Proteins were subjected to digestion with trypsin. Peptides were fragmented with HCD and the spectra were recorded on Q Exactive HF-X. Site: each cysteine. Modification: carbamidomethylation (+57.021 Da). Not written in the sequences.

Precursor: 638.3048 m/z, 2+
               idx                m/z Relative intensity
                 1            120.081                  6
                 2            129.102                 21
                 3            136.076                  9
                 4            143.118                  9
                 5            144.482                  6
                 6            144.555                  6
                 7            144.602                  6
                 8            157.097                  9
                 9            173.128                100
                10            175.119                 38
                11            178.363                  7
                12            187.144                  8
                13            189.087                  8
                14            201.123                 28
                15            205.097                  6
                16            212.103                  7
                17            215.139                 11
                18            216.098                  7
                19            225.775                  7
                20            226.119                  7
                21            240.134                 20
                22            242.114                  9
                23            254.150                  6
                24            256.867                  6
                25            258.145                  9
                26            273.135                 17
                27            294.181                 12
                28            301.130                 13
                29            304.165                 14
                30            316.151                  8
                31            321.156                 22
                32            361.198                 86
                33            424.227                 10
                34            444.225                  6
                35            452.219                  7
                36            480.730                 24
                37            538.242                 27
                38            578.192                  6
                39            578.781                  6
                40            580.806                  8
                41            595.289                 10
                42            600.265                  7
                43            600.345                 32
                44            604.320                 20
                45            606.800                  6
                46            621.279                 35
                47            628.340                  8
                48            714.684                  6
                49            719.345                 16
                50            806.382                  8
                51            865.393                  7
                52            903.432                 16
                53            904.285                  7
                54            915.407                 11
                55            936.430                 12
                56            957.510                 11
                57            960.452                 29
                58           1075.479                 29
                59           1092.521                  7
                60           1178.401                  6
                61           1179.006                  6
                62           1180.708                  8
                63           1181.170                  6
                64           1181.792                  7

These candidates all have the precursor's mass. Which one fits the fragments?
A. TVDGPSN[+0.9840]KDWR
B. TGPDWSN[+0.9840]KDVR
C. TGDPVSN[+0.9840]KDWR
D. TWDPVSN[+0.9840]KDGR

The answer is A. How many b and y ions does each candidate match? 14 for A, 1 for B, 6 for C and 1 for D.

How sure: 0.99
Identified fragments: 173.128 a2; 361.198 y2; 175.119 y1; 1075.479 y9; 960.452 y8; 201.123 b2; 538.242 y9++; 480.730 y8++; 604.320 y4; 719.345 y5; 903.432 y7; 915.407 b9; 242.114 internal GPS; 316.151 b3; 806.382 y6; 452.219 y7++